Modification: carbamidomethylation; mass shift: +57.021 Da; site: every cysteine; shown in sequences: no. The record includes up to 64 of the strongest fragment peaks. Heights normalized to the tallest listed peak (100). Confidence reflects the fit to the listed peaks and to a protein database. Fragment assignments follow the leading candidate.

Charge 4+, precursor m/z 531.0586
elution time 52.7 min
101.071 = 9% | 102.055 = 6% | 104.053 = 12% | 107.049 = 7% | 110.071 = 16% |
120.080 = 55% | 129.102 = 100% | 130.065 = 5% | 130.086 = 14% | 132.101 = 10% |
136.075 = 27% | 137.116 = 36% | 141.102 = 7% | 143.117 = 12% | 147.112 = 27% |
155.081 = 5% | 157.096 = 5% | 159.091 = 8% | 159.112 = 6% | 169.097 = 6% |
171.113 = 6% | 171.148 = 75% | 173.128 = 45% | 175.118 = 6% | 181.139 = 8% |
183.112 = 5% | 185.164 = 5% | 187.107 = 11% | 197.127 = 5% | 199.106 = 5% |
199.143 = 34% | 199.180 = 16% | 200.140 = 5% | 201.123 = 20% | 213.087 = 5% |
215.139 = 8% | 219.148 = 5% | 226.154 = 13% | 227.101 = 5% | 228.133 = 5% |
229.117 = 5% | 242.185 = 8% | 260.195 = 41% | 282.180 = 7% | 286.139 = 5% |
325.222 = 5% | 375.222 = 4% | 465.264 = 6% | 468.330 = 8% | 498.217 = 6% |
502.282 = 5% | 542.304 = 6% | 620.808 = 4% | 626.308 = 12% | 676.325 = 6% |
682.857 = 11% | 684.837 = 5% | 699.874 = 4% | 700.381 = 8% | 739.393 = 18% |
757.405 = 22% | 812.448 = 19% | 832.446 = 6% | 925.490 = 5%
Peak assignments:
147.112: y1+
260.195: y2+
375.222: y3+
700.381: y6+
757.405: y7+
699.874: y13++
812.448: y15++
199.143: b2+
129.102: y1-H2O+
130.086: y1-NH3+
242.185: y2-H2O+
739.393: y7-H2O+
171.148: a2+
286.139: int VEG
325.222: int PKV
626.308: int PKVEGD
102.055: imm(E)
Best candidate: VVVSLPKVEGDLKGPEVDIK (confidence 90%)
Modifications: none
Share of listed intensity explained: 45%
Cleavages seen: 8 of 19
Protein match: Neuroblast differentiation-associated protein AHNAK (AHNAK, Q09666)
Neutral mass: 2120.205 Da
Order not shown by the fragments: V3-L5, P6-K7, V8-K13, P15-V17

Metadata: This one is from Homo sapiens. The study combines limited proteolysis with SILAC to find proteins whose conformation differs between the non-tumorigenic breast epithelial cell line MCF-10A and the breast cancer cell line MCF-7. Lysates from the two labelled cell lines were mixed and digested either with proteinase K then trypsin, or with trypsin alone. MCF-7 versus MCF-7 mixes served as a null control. Experimental condition: material: cell lysate; method: SILAC, Q Exactive; silac pair: MCF-10A vs MCF-7. Fragmentation method: HCD.